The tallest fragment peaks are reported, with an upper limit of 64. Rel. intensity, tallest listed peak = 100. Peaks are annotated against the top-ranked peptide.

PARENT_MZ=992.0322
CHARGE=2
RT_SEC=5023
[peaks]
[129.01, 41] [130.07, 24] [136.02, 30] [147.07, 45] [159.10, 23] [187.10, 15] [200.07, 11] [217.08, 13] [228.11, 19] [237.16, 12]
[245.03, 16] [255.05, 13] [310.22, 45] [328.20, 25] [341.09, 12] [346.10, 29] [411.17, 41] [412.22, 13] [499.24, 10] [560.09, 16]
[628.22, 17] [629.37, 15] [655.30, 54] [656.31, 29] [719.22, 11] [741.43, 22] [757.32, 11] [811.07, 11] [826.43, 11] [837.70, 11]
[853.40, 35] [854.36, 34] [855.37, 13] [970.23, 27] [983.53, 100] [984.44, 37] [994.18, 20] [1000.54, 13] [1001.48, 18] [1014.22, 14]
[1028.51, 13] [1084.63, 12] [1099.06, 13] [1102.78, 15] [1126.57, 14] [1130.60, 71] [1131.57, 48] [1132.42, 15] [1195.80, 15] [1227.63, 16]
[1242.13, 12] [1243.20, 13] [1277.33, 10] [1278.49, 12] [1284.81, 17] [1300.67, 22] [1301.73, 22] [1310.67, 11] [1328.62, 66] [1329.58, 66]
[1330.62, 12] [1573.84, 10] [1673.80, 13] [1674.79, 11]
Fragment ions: y1 +K = 147.07, y2 +Y = 310.22, y3 +T = 411.17, y5 +PF = 655.30, y7 +PT = 853.40, y8 +F = 1000.54, b4 = 499.24, b5 +E = 628.22, b6 +L = 741.43, b9 +LEF = 1130.60, b10 +P = 1227.63, b11 +T = 1328.62, b14 +PFT = 1673.80, y1-H2O = 129.01, b2-NH3 = 255.05, b11-H2O = 1310.67, a7 = 826.43, a11 = 1300.67, immonium Y = 136.02, y3 isotope = 412.22, y5 isotope = 656.31, b9 isotope = 1131.57, b11 isotope = 1329.58, b14 isotope = 1674.79
ID: [Acetyl]-TKLNELLEFPTPFTYK, probability 0.45; else TK[Acetyl]LNELLEFPTPFTYK, probability 0.10

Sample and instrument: The peptides come from proteins digested with trypsin. The instrument in this experiment was Orbitrap Fusion; ions were fragmented by HCD. Fragments were measured at unit resolution, so match them within 0.5 m/z.